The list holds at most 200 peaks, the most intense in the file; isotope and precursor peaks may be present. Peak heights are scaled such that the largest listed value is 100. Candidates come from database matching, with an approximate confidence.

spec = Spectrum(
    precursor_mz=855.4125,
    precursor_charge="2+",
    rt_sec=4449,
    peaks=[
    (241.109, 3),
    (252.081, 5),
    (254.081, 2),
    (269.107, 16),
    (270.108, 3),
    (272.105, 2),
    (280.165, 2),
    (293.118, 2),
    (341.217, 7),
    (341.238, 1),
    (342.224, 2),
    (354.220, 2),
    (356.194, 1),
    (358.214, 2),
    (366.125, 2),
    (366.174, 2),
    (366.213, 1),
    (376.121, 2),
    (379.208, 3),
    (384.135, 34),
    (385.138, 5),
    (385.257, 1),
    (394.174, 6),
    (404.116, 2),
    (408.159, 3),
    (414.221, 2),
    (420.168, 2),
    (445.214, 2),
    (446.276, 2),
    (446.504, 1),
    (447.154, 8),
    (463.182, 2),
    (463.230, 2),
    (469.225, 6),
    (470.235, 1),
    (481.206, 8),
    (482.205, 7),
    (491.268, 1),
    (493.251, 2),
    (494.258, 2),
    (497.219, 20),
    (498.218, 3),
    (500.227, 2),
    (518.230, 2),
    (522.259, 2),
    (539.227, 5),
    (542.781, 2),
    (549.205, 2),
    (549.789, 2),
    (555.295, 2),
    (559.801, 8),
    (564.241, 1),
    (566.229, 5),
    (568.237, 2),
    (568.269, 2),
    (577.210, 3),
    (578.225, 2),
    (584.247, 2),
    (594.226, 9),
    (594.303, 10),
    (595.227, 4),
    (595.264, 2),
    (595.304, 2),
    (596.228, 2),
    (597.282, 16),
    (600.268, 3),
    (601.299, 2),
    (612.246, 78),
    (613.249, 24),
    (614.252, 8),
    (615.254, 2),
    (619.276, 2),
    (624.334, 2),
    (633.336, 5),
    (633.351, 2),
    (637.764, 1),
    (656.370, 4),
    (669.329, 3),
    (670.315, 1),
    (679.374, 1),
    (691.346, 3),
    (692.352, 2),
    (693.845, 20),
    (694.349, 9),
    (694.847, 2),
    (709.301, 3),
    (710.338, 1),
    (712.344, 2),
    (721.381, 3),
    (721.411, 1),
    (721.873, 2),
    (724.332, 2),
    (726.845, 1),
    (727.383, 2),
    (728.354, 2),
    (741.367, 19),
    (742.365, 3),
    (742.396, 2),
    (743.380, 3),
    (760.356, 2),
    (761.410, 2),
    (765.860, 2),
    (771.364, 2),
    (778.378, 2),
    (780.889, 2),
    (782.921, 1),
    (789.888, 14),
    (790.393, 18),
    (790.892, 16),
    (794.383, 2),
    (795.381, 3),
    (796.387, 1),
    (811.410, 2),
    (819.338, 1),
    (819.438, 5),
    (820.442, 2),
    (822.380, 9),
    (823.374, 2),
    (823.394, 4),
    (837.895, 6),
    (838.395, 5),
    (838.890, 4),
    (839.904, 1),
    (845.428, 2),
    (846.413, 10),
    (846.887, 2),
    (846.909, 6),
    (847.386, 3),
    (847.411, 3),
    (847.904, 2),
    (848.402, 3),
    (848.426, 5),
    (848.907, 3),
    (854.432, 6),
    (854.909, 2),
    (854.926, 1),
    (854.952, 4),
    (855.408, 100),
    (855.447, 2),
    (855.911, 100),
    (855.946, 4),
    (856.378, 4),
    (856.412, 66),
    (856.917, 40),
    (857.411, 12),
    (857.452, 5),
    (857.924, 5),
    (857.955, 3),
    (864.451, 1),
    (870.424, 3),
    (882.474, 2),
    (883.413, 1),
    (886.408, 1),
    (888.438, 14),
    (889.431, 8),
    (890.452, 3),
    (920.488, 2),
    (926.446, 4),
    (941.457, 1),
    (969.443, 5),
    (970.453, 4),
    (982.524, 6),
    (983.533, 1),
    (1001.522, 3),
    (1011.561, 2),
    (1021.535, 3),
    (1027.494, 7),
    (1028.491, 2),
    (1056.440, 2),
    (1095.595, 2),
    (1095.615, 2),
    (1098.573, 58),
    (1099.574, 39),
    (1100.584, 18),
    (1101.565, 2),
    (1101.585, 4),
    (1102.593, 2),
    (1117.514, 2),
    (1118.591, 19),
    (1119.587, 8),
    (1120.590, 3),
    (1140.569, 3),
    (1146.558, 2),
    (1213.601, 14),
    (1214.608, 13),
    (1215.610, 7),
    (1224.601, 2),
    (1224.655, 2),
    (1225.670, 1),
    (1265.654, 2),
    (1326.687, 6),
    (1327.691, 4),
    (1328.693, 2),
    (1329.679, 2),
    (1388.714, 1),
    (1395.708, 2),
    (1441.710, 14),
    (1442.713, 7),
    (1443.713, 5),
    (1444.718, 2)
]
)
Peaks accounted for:
  379.21 y3 +GFR
  493.25 y4 +N
  594.30 y5 +T
  741.37 y6 +F
  888.44 y7 +F
  1001.52 y8 +I
  1098.57 y9 +P
  549.79 y9++
  1213.60 y10 +D
  1326.69 y11 +L
  1441.71 y12 +D
  789.89 y13++ +H
  269.11 b2 +MH
  384.14 b3 +D
  497.22 b4 +L
  612.25 b5 +D
  709.30 b6 +P
  822.38 b7 +I
  969.44 b8 +F
  870.42 y7-H2O
  780.89 y13-H2O++
  366.13 b3-H2O
  241.11 a2
  469.23 a4
  584.25 a5
  794.38 a7
  941.46 a8
  846.41 p-H2O++
  846.89 p-NH3++
  855.41 p++
  358.21 PIF internal
  481.21 HDLD internal
  270.11 b2 iso1
  385.14 b3 iso1
  498.22 b4 iso1
  595.30 y5 iso1
  613.25 b5 iso1
  614.25 b5 iso2
  615.25 b5 iso3
  742.37 y6 iso1
  790.39 y13++ iso1
  790.89 y13++ iso2
  846.91 p-H2O++ iso1
  847.39 p-NH3++ iso1
  847.41 p-H2O++ iso2
  855.91 p++ iso1
  856.41 p++ iso2
  856.92 p++ iso3
  970.45 b8 iso1
  1099.57 y9 iso1
  1100.58 y9 iso2
  1101.59 y9 iso3
  1214.61 y10 iso1
  1215.61 y10 iso2
  1327.69 y11 iso1
  1328.69 y11 iso2
  1442.71 y12 iso1
  1443.71 y12 iso2
  1444.72 y12 iso3
Proposed peptide: MHDLDPIFFTNGFR, confident
Theoretical neutral mass: 1708.8032 Da
Share of listed intensity explained: 67%
Bond coverage: 11 of 13
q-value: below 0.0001
Precursor neutral mass: 1708.810 Da
Residues the ladder does not order: G12-R14
Looks chimeric with: ADMEFPTTYPFAPPK, 2+, precursor 856.41. Ions: y3 341.22, b4 447.15, b5 594.23, y7 819.44, y8 920.49, y9 1021.54, b9 1056.44, y10 1118.59, y11 1265.65

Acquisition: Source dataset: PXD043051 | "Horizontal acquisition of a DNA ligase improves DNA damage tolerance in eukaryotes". The sample material stems from Adineta vaga. Experimental condition: material: whole animal soluble protein extract. Cleaved with trypsin. Source instrument: timsTOF Pro.